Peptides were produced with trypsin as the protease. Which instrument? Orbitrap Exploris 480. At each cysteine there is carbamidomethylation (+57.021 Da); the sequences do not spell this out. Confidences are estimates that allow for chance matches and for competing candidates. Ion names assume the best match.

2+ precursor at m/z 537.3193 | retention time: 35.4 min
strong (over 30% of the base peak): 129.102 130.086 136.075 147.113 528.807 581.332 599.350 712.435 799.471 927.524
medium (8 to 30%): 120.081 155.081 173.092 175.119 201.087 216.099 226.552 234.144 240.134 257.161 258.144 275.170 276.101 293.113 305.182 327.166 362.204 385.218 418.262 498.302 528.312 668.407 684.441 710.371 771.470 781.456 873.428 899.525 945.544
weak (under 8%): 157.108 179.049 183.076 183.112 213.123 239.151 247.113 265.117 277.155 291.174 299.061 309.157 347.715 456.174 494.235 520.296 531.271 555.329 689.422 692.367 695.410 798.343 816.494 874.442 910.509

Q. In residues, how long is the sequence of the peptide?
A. 9 residues long.

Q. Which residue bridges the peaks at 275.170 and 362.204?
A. The separation is 87.034, consistent with serine (S) at residue mass 87.032.

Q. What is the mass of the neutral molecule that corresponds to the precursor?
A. From (m/z − 1.00728) × 2 we get 1072.624 Da.

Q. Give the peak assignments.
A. 147.113: y1 | 275.170: y2 | 362.204: y3 | 689.422: y6 | 385.218: b3 | 498.302: b4 | 599.350: b5 | 712.435: b6 | 799.471: b7 | 927.524: b8 | 129.102: y1-H2O | 130.086: y1-NH3 | 257.161: y2-H2O | 258.144: y2-NH3 | 899.525: y8-H2O | 291.174: b5-H2O++ | 695.410: b6-NH3 | 347.715: b6-H2O++ | 781.456: b7-H2O | 684.441: a6 | 771.470: a7 | 528.312: precursor-H2O++ | 528.807: precursor-NH3++ | 216.099: int(SQ)

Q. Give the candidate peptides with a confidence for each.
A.
#1 RIDITLSQK | very high

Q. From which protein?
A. LysM peptidoglycan-binding domain-containing protein (CBS1_02480, A0ABX5QQW4), residues 273 to 281.